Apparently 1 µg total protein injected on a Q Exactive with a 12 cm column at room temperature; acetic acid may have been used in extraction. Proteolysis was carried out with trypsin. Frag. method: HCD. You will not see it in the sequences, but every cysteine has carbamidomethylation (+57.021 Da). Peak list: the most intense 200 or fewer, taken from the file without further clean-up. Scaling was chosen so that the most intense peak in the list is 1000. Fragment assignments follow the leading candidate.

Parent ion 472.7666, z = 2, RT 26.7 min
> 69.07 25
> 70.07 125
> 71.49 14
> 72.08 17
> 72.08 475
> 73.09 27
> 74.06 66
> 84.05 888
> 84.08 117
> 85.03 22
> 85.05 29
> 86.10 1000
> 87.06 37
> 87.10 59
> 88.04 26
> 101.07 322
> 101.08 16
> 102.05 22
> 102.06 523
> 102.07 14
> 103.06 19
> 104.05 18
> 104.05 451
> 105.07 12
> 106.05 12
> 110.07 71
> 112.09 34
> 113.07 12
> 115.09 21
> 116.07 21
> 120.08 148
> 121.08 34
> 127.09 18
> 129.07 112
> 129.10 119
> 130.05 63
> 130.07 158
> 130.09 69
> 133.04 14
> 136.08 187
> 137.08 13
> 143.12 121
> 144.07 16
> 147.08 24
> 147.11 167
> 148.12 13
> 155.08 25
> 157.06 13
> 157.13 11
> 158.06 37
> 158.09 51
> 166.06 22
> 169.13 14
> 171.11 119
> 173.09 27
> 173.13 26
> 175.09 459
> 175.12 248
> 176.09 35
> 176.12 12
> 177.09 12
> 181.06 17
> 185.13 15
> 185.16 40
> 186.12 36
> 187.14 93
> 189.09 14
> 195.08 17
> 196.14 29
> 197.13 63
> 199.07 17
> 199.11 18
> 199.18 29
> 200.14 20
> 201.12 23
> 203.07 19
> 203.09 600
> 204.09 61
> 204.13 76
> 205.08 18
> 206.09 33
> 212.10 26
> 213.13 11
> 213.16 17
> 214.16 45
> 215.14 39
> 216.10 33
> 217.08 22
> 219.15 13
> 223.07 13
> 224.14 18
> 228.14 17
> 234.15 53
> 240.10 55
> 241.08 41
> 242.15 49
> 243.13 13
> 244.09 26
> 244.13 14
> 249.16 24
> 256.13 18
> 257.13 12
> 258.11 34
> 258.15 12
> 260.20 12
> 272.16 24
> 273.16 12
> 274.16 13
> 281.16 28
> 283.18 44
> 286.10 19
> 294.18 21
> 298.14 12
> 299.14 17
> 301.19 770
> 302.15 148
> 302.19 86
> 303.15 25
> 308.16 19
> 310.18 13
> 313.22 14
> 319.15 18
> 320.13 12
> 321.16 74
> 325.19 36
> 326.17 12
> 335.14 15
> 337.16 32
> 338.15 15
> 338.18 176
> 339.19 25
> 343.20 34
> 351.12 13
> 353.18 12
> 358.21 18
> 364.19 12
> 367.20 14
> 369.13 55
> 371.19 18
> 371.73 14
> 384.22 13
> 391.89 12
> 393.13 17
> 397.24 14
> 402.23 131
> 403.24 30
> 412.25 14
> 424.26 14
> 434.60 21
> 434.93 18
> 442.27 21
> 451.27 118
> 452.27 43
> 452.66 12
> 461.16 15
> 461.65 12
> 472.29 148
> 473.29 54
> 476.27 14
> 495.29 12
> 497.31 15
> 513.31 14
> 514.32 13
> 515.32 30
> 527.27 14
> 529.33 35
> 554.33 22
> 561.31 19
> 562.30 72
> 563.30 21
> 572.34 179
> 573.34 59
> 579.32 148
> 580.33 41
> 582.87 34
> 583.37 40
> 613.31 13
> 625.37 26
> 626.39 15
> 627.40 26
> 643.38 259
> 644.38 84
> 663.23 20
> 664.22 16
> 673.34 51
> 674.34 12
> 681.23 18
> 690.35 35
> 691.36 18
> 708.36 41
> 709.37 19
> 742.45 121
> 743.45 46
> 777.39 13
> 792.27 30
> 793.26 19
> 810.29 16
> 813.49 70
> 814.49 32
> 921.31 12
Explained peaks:
  86.10 imm L/I
  301.19 y3
  203.09 b2
  72.08 imm V
  175.09 a2
  104.05 imm M
  101.07 internal-AG-CO
  643.38 y7
  572.34 y6
  147.11 y1
  302.15 b3
  402.23 y4
  70.07 imm P
  143.12 internal-AV-CO
  742.45 y8
  171.11 internal-AV
  129.10 y1-H2O
  84.08 imm K-NH3
  129.07 internal-AG
  187.14 internal-LT-CO
  302.19 y3 isotope
  644.38 y7 isotope
  204.13 y2
  813.49 y9
  130.09 y1-NH3
  74.06 imm T
  197.13 internal-LT-H2O
  204.09 b2 isotope
  573.34 y6 isotope
  87.10 imm L/I isotope
  242.15 internal-AVA
  743.45 y8 isotope
  283.18 y3-H2O
  215.14 internal-LT
  186.12 y2-H2O
  176.09 a2 isotope
  343.20 internal-AGLT
  515.32 y5
  403.24 y4 isotope
  73.09 imm V isotope
  625.37 y7-H2O
  303.15 b3 isotope
  155.08 internal-PG
  272.16 internal-GLT
  249.16 y5-H2O++
  554.33 y6-H2O
  199.11 internal-TP
  256.13 internal-TPG
  127.09 internal-PG-CO
  228.14 internal-VAG
  497.31 y5-H2O
  371.73 y8++
  384.22 y4-H2O
  148.12 y1 isotope
  274.16 a3
Ranked matches:
- MAVAGLTPGK, 99%
Molecular formula: C41H73N11O12S | Error: +2.7 ppm | Cleavages seen: 9 of 9 | Measured neutral mass: 943.519 Da